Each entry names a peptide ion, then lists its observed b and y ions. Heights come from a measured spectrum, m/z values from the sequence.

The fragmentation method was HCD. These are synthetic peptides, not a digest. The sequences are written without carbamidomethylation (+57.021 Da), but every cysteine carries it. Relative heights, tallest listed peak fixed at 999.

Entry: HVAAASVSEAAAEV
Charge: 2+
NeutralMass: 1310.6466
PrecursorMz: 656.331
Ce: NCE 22
m_z: [237.135, 247.129, 318.166, 379.209, 389.203, 426.714, 450.246, 460.240, 462.233, 497.751, 533.270, 537.278, 589.283, 597.791, 636.346, 676.315, 723.378, 852.421, 923.458, 994.495, 1065.532, 1194.575]
height: [20, 140, 100, 10, 40, 80, 30, 30, 509, 999, 879, 20, 30, 320, 60, 20, 30, 60, 150, 250, 270, 20]
ann: ["b2", "y2", "y3", "b4", "y4", "b9^2+", "b5", "y5", "b10^2+", "b11^2+", "b12^2+", "b6", "y6", "b13^2+", "b7", "y7", "b8", "b9", "b10", "b11", "b12", "b13"]

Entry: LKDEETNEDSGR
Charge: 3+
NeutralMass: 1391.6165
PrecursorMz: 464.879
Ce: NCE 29
m_z: [160.090, 175.119, 232.140, 242.186, 308.153, 319.172, 357.213, 358.677, 434.199, 480.219, 486.256, 563.242, 615.298, 640.273, 677.285, 716.346, 778.333, 830.389, 907.375]
height: [20, 150, 210, 130, 30, 999, 70, 40, 989, 10, 70, 569, 160, 80, 250, 90, 20, 100, 20]
ann: ["y3^2+", "y1", "y2", "b2", "b5^2+", "y3", "b3", "b6^2+", "y4", "b8^2+", "b4", "y5", "b5", "y11^2+", "y6", "b6", "y7", "b7", "y8"]

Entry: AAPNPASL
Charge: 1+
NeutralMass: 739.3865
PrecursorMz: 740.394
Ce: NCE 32
m_z: [219.134, 240.134, 290.171, 354.177, 387.224, 451.230, 501.267, 522.267, 598.320, 609.299, 669.357]
height: [80, 30, 20, 40, 999, 30, 50, 40, 480, 20, 20]
ann: ["y2", "b3", "y3", "b4", "y4", "b5", "y5", "b6", "y6", "b7", "y7"]

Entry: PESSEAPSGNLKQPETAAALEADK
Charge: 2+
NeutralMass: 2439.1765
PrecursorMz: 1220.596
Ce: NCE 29
m_z: [227.103, 314.135, 333.177, 462.219, 530.209, 575.304, 601.246, 646.341, 717.378, 788.415, 889.463, 920.476, 933.447, 955.995, 1054.511, 1069.480, 1107.548, 1115.558, 1147.543, 1197.575, 1243.616, 1325.633, 1371.711, 1484.796]
height: [143, 143, 214, 285, 71, 214, 500, 214, 143, 143, 143, 357, 71, 214, 143, 143, 214, 999, 214, 214, 214, 357, 143, 71]
ann: ["b2", "b3", "y3", "y4", "b5", "y5", "b6", "y6", "y7", "y8", "y9", "y18^2+", "b19^2+", "y19^2+", "b21^2+", "b11", "y22^2+", "y11", "b23^2+", "b12", "y12", "b13", "y13", "y14"]